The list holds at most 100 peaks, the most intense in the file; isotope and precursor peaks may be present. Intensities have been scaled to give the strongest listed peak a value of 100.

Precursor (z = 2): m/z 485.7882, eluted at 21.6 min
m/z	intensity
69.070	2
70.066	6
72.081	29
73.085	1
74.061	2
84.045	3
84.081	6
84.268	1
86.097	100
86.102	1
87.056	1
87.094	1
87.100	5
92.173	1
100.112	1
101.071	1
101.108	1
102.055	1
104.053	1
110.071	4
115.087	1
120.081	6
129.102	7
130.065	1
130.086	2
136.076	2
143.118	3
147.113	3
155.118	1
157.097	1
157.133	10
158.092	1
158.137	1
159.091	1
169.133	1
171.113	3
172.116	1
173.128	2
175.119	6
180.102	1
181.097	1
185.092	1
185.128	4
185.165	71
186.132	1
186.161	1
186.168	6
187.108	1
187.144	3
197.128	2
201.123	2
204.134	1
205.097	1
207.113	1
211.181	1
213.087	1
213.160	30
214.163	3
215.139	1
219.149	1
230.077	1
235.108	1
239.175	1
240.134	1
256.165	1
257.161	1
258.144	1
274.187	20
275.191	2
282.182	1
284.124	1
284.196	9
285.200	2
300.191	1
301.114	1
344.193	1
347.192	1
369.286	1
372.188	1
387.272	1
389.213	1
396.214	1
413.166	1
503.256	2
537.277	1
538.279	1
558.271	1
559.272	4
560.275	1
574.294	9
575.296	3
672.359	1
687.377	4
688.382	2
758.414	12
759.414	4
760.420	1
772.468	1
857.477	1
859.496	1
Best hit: LVAIANDVR (99%)
Modifications: none
Molecular formula: C42H75N13O13
Monoisotopic mass: 969.5607 Da
Precursor mass error: +1.2 ppm
Share of listed intensity explained: 79%
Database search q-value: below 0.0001
From protein: Gamma-glutamyl phosphate reductase (proA, B6EIF2)
Taxon: Aliivibrio salmonicida
Precursor neutral mass: 969.562 Da
Ion assignments:
immonium V: 72.081
immonium V iso1: 73.085
immonium L/I: 86.097
immonium N: 87.056
int VA-CO: 143.118
int AI-CO: 157.133
y1-NH3: 158.092
int AI-CO iso1: 158.137
int VA: 171.113
int VA iso1: 172.116
y1: 175.119
int AI: 185.128
a2: 185.165
int AI iso1: 186.132
a2 iso1: 186.168
b2: 213.160
b2 iso1: 214.163
int ND: 230.077
int AIA: 256.165
y2-NH3: 257.161
y2: 274.187
y2 iso1: 275.191
b3: 284.196
b3 iso1: 285.200
int AND: 301.114
y6 2+: 344.193
y3-NH3: 372.188
y3: 389.213
y4: 503.256
y5: 574.294
y5 iso1: 575.296
y6: 687.377
y6 iso1: 688.382
y7: 758.414
y7 iso1: 759.414
y7 iso2: 760.420
y8: 857.477
Apparently also in the isolation window: IVSLPDAEK (2+, m/z 486.27): y1 147.113, b3 300.191, y3 347.192, y5 559.272, y6 672.359

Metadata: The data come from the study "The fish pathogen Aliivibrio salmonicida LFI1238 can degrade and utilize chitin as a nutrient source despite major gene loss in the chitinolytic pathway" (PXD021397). Sample species: Aliivibrio salmonicida LFI1238. Conditions of this sample: strain: LFI1238; medium: minimal medium with 1% beta-chitin as sole carbon source; time: mid-exponential phase. The sample was digested using trypsin. Fragment spectra were generated by HCD and measured on Q Exactive.